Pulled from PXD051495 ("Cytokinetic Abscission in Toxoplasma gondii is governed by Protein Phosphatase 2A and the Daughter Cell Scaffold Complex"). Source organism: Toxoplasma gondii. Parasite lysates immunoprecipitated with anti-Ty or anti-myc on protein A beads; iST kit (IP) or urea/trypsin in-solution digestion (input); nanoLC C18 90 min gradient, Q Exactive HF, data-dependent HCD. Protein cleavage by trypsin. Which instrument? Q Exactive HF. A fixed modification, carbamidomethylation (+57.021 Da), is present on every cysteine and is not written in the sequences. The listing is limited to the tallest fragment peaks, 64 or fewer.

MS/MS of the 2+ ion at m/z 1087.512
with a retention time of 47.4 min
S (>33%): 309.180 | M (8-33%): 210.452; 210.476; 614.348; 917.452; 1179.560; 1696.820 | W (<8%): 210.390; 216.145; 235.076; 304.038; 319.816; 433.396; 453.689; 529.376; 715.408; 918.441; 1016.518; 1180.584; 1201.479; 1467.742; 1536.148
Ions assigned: 235.076 -> b2 | 614.348 -> y5 | 917.452 -> y8 | 1016.518 -> y9 | 1696.820 -> y15
Candidate sequences: {"M(ox)SGSVETSSIYVSDTPEQIK": "probable"}
Modified residues: oxidation on M1 | Molecular formula: C91H148N22O37S | Monoisotopic mass: 2173.0096 Da | Intensity explained: 17% | Cleavages seen: 5 of 19 | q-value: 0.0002 | Neutral mass: 2173.009 Da